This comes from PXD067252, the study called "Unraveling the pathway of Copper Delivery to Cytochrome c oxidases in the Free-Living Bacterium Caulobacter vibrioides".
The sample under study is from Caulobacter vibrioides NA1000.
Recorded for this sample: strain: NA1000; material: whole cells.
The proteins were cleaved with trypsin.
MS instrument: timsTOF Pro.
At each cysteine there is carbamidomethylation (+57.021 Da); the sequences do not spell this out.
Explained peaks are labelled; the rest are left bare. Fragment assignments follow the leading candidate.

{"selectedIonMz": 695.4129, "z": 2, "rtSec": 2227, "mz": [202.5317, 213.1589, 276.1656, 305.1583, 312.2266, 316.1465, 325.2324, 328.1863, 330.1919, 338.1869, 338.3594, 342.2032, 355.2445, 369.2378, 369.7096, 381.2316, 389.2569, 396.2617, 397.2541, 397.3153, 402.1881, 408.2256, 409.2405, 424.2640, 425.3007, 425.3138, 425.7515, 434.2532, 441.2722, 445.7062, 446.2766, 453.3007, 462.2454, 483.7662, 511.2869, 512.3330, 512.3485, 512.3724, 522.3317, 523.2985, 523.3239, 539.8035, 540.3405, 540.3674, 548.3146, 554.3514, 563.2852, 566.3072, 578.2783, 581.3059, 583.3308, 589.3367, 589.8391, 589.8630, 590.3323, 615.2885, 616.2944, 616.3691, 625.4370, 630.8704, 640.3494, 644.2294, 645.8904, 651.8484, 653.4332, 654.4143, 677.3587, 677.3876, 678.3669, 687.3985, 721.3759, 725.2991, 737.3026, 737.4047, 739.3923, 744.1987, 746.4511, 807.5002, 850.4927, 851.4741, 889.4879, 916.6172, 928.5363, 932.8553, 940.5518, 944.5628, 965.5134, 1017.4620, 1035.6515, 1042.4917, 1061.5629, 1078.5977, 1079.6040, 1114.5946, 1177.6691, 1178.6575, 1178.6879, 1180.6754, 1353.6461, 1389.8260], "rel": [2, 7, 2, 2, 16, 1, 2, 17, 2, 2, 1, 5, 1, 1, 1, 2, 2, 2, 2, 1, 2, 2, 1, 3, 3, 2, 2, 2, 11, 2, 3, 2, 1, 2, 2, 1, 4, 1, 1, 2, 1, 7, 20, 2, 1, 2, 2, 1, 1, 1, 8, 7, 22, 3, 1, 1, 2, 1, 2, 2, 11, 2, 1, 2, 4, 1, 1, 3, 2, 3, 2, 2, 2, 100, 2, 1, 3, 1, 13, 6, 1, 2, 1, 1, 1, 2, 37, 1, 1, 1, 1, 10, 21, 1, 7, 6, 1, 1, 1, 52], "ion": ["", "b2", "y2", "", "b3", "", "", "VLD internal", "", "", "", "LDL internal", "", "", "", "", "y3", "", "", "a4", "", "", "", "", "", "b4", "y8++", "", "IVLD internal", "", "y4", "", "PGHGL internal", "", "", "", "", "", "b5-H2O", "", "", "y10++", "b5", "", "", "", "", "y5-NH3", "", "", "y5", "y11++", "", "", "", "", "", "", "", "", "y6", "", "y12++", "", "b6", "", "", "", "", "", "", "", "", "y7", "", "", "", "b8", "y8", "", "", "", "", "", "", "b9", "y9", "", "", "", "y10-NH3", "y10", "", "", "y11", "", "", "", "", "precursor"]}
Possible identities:
1. VIVLDLPGHGLTR, 0.99
Modified residues: none
Share of listed intensity explained: 68%
Backbone bonds with an ion: 11 of 12
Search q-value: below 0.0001
Source protein: Alpha/beta hydrolase family protein (CCNA_03841, A0A0H3CCM8)
Residues: 95-107
Protein's organism: Caulobacter vibrioides
Precursor neutral mass: 1388.811 Da
Order taken from the database: T12-R13